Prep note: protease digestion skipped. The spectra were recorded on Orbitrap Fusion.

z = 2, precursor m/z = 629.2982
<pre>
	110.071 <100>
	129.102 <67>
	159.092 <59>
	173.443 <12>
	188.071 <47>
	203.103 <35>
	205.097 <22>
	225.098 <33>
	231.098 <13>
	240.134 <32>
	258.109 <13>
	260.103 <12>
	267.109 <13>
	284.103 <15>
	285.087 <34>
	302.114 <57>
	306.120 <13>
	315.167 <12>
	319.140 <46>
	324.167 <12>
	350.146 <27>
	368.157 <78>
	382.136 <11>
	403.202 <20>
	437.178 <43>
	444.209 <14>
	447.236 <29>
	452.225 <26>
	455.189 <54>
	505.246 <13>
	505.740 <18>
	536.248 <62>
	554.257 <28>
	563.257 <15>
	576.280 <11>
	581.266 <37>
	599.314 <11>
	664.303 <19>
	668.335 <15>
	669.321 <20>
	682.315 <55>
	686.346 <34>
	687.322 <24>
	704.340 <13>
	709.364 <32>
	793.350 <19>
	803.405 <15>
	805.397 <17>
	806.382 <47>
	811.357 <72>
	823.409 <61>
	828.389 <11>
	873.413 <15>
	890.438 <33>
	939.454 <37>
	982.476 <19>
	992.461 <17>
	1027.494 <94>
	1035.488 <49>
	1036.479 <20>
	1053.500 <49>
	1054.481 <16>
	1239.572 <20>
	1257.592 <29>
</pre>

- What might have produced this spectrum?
  TEHSVQEKNW, probability 0.99

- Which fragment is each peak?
  imm. H at 110.07 | imm. W at 159.09 | a2+ at 203.10 | y1+ at 205.10 | internal-HS at 225.10 | b2+ at 231.10 | internal-QE at 258.11 | internal-EH at 267.11 | y2-NH3+ at 302.11 | internal-SVQ at 315.17 | y2+ at 319.14 | internal-HSV at 324.17 | b3-H2O+ at 350.15 | b3+ at 368.16 | b4-H2O+ at 437.18 | internal-SVQE at 444.21 | y3+ at 447.24 | internal-HSVQ at 452.23 | b4+ at 455.19 | y8-H2O++ at 505.25 | y8-NH3++ at 505.74 | b5-H2O+ at 536.25 | b5+ at 554.26 | y4+ at 576.28 | b6-H2O+ at 664.30 | b6+ at 682.32 | y5+ at 704.34 | b7-H2O+ at 793.35 | y6+ at 803.41 | b7+ at 811.36 | y7-NH3+ at 873.41 | y7+ at 890.44 | b8+ at 939.45 | y8+ at 1027.49 | b9-H2O+ at 1035.49 | b9-NH3+ at 1036.48 | b9+ at 1053.50 | parent+ at 1257.59